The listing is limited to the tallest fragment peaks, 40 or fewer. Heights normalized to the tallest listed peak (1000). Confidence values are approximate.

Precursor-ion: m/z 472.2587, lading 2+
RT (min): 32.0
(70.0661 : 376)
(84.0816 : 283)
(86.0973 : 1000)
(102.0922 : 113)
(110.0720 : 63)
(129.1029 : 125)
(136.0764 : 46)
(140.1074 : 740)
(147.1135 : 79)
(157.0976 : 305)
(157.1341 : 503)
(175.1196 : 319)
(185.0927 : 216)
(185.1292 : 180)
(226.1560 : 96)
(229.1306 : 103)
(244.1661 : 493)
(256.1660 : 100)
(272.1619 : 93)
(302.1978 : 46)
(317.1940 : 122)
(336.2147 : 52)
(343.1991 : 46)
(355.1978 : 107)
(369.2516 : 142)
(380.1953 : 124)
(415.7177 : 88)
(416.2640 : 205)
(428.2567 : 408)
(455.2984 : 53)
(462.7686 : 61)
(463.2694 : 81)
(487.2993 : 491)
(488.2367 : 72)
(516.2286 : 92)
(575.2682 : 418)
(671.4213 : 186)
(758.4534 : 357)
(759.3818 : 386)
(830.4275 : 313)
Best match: LAK[+56.0262]SDEPK, probability 0.90
Modified residues: propionylation on K3 | Molecular formula: C41H70N10O15 | Monoisotopic mass: 942.5022 Da | Precursor error: +0.7 ppm | Intensity explained: 52% | Residues the ladder does not order: D5-E6
Peaks accounted for: 70.0661 (imm(P)); 84.0816 (imm(K-NH3)); 86.0973 (imm(L/I)); 129.1029 (y1-H2O); 147.1135 (y1); 157.1341 (a2); 185.1292 (b2); 226.1560 (y2-H2O); 244.1661 (y2); 256.1660 (int(AK[+56.0262])); 272.1619 (int(K[+56.0262]S)); 343.1991 (int(AK[+56.0262]S)); 355.1978 (y3-H2O); 369.2516 (b3); 380.1953 (y6(2+)); 415.7177 (y7(2+)); 488.2367 (y4); 516.2286 (int(K[+56.0262]SDE)); 575.2682 (y5); 830.4275 (y7)

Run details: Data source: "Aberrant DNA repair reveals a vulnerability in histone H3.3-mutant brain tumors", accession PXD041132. Taxonomy: Homo sapiens. Digestion was done with trypsin. Instrument used: Q Exactive HF. Fragmentation used: HCD.